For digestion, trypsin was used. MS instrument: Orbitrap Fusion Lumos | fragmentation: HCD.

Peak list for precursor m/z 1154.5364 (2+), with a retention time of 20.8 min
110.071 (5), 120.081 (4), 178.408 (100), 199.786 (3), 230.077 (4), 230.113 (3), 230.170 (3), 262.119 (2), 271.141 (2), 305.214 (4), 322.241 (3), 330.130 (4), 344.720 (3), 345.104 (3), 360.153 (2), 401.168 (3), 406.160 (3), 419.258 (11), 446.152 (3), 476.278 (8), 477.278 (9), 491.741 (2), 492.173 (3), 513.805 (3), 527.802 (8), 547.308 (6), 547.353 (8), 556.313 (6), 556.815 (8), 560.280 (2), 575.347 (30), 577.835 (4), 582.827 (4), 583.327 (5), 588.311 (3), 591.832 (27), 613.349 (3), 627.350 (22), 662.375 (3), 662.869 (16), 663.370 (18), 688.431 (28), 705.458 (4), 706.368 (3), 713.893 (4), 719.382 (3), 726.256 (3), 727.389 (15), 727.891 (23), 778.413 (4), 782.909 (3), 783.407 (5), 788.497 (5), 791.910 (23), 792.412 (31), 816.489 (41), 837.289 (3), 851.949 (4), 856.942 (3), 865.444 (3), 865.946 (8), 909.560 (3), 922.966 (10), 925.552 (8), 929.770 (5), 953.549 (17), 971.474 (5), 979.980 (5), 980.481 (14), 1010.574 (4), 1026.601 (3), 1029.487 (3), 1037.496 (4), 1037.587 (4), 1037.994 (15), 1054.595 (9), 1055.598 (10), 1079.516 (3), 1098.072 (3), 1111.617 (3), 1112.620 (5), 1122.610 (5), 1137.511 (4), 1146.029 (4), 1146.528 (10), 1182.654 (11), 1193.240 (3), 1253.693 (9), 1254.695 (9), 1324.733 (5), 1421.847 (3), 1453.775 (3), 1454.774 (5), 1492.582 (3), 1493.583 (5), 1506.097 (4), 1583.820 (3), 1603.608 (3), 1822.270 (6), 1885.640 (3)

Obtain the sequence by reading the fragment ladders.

For the precursor at m/z 1154.5364 in charge state 2+, the neutral mass is 2307.058 Da.

Starting from a proton (1.007), the b series reads from the N-terminus:
b1 419.258: +418.251 = N with the terminal +304.21
b2 476.278: +57.020 = G
b3 575.347: +99.069 = V
b4 688.431: +113.084 = L/I
b5 816.489: +128.058 = Q
b6 953.549: +137.060 = H
b7 1054.595: +101.046 = T
b8 1111.617: +57.022 = G
b9 1182.654: +71.037 = A
b10 1253.693: +71.039 = A
b11 1324.733: +71.040 = A
b12 1453.775: +129.042 = E
(MH+ - H2O) less the final b ion: 836.28 = a gap, left open

Combined: (tmtpro)-NGVLQHTGAAAE[836.28]. These steps give only the mass of each gap. Leu and Ile weigh the same, so both are written L.

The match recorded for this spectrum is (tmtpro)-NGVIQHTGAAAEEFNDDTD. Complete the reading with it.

EFNDDTD accounts for the 836.28 gap (calc. 836.282).
The whole peptide comes to 2307.058 Da, against 2307.058 measured.

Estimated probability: 98%
Labelled peaks: 726.256 (y6); 1492.582 (y14); 419.258 (b1); 476.278 (b2); 575.347 (b3); 688.431 (b4); 816.489 (b5); 953.549 (b6); 1054.595 (b7); 1111.617 (b8); 1182.654 (b9); 591.832 (b9++); 1253.693 (b10); 627.350 (b10++); 1324.733 (b11); 662.869 (b11++); 1453.775 (b12); 727.389 (b12++); 791.910 (b13++); 865.444 (b14++); 979.980 (b16++); 1037.496 (b17++); 837.289 (y7-H2O); 1603.608 (y15-NH3); 582.827 (b9-H2O++); 782.909 (b13-H2O++); 971.474 (b16-NH3++); 547.353 (a3); 788.497 (a5); 925.552 (a6); 1026.601 (a7); 1146.029 (parent-NH3++); 230.077 (internal ND); 230.113 (internal TGA); 262.119 (internal FN); 271.141 (internal GAAA); 330.130 (internal AEE); 345.104 (internal NDD); 401.168 (internal AAEE); 406.160 (internal EEF); 446.152 (internal NDDT); 492.173 (internal FNDD); 110.071 (immonium H); 120.081 (immonium F); 305.214 (tag ion); 583.327 (b9-H2O++ 13C); 663.370 (b11++ 13C); 727.891 (b12++ 13C); 783.407 (b13-H2O++ 13C); 792.412 (b13++ 13C); 1055.598 (b7 13C); 1146.528 (parent-NH3++ 13C); 1254.695 (b10 13C)